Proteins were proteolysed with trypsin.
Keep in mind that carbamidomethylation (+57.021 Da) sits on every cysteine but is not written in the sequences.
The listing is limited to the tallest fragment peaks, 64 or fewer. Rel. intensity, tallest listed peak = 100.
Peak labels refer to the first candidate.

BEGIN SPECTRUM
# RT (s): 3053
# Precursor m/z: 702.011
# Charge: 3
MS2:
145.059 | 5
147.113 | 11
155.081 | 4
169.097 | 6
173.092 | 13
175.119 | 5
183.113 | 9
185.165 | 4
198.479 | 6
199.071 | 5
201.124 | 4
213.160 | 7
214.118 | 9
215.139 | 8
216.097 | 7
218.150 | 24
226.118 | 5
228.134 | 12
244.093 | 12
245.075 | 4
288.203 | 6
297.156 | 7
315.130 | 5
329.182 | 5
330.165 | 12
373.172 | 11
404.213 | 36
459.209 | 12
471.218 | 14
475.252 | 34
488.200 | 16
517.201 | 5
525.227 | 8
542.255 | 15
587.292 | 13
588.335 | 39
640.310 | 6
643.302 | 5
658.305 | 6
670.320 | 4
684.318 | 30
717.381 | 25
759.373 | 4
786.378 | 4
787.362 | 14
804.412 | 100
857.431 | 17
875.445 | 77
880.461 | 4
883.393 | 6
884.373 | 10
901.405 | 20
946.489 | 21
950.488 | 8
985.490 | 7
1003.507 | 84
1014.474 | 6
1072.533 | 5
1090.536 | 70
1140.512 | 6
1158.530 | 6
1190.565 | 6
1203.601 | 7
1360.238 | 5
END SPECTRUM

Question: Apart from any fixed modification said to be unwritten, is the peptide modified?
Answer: No modification to report.

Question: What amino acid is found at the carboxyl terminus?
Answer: Lysine, written K.

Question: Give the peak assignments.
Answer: 147.11: y1 +K | 218.15: y2 +A | 404.21: y4 +GE | 475.25: y5 +A | 588.34: y6 +L | 717.38: y7 +E | 804.41: y8 +S | 875.45: y9 +A | 946.49: y10 +A | 1003.51: y11 +G | 1090.54: y12 +S | 1203.60: y13 +L | 228.13: b3 +GAV | 471.22: b5 +NE | 542.26: b6 +A | 643.30: b7 +T | 787.36: b9 +SG | 901.41: b10 +N | 1014.47: b11 +L | 1158.53: b13 +SG | 201.12: y2-NH3 | 329.18: y3-H2O | 330.17: y3-NH3 | 857.43: y9-H2O | 985.49: y11-H2O | 1072.53: y12-H2O | 525.23: b6-NH3 | 883.39: b10-H2O | 884.37: b10-NH3 | 1140.51: b13-H2O | 155.08: int AT-H2O | 173.09: int AT | 214.12: int VN | 216.10: int SGA | 244.09: int NE | 315.13: int NEA

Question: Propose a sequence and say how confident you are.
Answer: GAVNEATSGNLSGAASELAGEAK, 99%

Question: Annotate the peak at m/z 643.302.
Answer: The signal at m/z 643.302 is annotated b7: the first 7 residues (GAVNEAT), charge 1+.

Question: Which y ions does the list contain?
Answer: y1, y2, y4, y5, y6, y7, y8, y9, y10, y11, y12 and y13.